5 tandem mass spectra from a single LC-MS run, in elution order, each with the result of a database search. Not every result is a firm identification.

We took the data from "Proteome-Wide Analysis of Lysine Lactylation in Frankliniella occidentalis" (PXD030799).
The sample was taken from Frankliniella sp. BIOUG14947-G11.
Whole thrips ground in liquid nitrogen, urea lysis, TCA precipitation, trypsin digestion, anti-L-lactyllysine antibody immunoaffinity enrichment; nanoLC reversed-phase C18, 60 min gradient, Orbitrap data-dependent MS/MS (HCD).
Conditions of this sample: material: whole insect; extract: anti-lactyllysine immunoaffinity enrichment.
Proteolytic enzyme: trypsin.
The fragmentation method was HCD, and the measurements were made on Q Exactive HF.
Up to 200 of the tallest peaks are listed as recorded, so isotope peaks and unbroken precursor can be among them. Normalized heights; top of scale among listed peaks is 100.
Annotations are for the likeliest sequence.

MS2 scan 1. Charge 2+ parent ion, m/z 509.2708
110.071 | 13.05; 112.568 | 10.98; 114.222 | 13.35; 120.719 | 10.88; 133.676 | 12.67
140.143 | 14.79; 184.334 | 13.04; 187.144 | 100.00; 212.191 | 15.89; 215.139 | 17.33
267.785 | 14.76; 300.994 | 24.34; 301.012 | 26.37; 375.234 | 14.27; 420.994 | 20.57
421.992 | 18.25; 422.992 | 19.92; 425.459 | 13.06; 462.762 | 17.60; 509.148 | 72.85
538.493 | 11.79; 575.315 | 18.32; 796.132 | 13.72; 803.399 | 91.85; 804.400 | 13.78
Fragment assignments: 187.14 a2 | 215.14 b2 | 375.23 y2 | 575.32 y4 | 803.40 y6 | 804.40 y6 isotope
Top candidate: TINNAEK(lac)R
Reliability: 0.40
Other possibilities: something unlisted (0.60)

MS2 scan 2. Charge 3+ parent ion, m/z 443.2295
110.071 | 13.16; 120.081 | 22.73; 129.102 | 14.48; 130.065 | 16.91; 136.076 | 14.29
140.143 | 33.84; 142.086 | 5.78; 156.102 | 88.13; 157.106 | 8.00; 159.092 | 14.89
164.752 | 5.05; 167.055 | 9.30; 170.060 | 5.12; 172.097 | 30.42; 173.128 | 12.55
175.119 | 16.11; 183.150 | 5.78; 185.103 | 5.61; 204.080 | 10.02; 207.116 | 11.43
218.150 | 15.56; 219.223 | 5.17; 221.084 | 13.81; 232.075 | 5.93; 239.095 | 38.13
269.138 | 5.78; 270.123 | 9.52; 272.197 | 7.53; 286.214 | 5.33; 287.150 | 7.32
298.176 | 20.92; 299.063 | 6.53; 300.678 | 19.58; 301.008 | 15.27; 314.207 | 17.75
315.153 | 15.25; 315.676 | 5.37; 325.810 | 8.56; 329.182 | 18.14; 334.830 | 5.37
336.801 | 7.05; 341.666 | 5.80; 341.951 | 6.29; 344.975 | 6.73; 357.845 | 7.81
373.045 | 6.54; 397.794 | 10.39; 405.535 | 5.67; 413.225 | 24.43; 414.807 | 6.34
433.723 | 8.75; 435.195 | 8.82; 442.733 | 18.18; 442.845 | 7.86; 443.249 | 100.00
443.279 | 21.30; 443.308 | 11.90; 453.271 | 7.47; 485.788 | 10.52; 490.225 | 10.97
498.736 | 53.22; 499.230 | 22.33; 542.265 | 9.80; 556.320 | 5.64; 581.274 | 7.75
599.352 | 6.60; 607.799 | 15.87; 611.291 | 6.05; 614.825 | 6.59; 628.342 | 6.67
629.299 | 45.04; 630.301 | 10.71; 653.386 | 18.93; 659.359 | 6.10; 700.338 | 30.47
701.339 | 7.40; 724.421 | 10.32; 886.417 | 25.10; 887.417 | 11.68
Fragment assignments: 110.07 imm(H) | 159.09 imm(W) | 175.12 y1 | 207.12 y3²⁺ | 286.21 a2 | 314.21 b2 | 315.15 y5²⁺ | 341.67 y6-H2O²⁺ | 405.54 y9³⁺ | 413.23 y3 | 435.20 y7-NH3²⁺ | 498.74 y8-H2O²⁺ | 499.23 y8-NH3²⁺ | 542.27 y4 | 607.80 y9²⁺ | 611.29 y5-H2O | 628.34 b4 | 629.30 y5 | 630.30 y5 isotope | 700.34 y6 | 701.34 y6 isotope | 886.42 y7 | 887.42 y7 isotope
Top candidate: IK(lac)QWASEHTR
Reliability: 0.90

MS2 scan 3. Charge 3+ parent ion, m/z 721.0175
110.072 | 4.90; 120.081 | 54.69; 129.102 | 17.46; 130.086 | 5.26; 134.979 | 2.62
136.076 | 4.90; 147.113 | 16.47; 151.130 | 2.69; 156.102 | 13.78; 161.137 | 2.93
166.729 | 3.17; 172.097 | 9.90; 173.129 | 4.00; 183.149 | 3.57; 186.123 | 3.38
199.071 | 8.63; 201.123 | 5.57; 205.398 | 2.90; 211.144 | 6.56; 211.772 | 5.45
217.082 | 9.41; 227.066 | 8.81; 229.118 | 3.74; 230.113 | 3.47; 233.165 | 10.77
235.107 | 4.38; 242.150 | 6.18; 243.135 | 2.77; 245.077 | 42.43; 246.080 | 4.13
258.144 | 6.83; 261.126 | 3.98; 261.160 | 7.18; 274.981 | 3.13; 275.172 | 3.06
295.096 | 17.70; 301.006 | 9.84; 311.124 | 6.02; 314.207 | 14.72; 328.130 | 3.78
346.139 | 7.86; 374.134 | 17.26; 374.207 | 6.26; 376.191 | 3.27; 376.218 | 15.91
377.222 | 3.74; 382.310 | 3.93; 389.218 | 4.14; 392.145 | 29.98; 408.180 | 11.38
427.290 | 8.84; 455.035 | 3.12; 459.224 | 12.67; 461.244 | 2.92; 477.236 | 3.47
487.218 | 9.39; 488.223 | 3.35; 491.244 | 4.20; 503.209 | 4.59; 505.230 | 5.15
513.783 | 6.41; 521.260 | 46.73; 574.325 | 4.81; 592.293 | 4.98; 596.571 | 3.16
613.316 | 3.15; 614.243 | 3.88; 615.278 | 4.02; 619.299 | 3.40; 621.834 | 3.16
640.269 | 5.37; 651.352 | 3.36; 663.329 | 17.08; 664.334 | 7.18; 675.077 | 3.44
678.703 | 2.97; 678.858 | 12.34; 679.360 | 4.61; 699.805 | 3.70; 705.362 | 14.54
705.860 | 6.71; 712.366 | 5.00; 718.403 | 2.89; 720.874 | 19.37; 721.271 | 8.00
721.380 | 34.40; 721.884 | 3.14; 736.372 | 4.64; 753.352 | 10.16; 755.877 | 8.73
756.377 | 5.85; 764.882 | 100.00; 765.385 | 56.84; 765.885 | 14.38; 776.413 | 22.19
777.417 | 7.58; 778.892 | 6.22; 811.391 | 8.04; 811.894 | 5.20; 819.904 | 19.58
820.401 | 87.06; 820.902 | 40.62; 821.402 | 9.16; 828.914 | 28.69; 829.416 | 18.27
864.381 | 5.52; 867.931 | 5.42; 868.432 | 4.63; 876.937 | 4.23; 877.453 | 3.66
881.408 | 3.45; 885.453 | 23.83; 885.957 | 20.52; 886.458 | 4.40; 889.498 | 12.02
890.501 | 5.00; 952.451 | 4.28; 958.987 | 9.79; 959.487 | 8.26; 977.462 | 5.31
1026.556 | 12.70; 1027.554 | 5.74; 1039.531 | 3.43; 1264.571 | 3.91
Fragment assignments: none
Top candidate: unassigned

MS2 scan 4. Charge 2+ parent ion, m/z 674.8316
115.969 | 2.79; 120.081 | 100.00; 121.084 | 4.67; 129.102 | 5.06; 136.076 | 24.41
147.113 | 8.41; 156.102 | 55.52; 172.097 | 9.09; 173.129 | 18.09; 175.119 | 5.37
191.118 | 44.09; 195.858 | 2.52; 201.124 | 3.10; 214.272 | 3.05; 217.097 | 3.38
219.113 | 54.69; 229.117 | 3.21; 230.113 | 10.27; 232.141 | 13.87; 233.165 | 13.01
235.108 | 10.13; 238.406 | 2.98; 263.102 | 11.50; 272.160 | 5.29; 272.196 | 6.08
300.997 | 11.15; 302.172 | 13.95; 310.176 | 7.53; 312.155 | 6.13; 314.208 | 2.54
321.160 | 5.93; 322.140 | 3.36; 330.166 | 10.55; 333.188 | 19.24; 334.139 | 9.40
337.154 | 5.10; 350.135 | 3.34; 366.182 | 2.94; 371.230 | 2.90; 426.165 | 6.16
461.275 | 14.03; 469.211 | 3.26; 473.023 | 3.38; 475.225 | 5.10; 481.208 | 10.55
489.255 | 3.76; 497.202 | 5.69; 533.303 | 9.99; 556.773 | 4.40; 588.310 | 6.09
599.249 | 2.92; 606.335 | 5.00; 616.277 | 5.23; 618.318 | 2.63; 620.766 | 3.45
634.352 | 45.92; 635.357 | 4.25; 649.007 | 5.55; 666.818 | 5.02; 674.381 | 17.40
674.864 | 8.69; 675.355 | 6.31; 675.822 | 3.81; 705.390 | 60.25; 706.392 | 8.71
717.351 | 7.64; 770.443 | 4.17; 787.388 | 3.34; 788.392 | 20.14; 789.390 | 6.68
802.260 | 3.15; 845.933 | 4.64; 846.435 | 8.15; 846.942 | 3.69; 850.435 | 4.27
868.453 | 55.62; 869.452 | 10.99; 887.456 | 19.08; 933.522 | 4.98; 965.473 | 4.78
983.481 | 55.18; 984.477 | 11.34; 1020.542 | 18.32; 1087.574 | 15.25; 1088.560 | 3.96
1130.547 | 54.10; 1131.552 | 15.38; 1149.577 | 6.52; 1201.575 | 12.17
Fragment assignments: 120.08 imm(F) | 121.08 imm(F) isotope | 136.08 imm(Y) | 175.12 y1 | 191.12 a2 | 219.11 b2 | 232.14 y2 | 235.11 int(YA) | 263.10 int(FD) | 302.17 int(TK(lac)) | 333.19 y3 | 334.14 int(AFD) | 350.14 int(DYA) | 366.18 b3 | 426.17 int(FDY) | 481.21 b4 | 497.20 int(AFDY) | 533.30 y4 | 556.77 y9-H2O²⁺ | 634.35 y5 | 635.36 y5 isotope | 705.39 y6 | 706.39 y6 isotope | 850.44 y7-H2O | 868.45 y7 | 869.45 y7 isotope | 965.47 y8-H2O | 983.48 y8 | 984.48 y8 isotope | 1130.55 y9 | 1131.55 y9 isotope | 1201.58 y10
Top candidate: FAFDYATK(lac)TGR
Reliability: 0.90

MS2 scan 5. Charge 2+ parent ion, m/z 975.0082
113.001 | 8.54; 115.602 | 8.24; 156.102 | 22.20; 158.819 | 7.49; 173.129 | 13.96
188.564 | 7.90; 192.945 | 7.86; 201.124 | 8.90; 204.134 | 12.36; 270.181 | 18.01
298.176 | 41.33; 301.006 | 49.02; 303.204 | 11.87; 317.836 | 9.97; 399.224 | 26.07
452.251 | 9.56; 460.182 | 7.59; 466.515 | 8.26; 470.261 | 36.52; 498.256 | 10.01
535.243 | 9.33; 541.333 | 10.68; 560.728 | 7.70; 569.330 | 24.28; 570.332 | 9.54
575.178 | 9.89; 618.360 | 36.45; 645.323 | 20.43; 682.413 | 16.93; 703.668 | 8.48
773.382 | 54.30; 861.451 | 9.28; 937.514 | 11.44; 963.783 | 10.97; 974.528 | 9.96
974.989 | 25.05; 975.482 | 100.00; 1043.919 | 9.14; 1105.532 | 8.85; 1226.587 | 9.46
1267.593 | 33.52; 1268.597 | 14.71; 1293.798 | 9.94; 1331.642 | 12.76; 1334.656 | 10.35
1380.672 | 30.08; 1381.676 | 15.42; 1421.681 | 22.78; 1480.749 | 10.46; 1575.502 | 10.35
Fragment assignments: 204.13 y2 | 270.18 a2 | 298.18 b2 | 303.20 y3 | 399.22 b3 | 452.25 b4-H2O | 470.26 b4 | 541.33 a5 | 569.33 b5 | 570.33 b5 isotope | 618.36 y6 | 682.41 b6 | 861.45 y8 | 1267.59 y11 | 1268.60 y11 isotope | 1331.64 b11 | 1380.67 y12 | 1381.68 y12 isotope
Top candidate: PK(lac)TAVIYENNEPFAVGK
Reliability: 0.90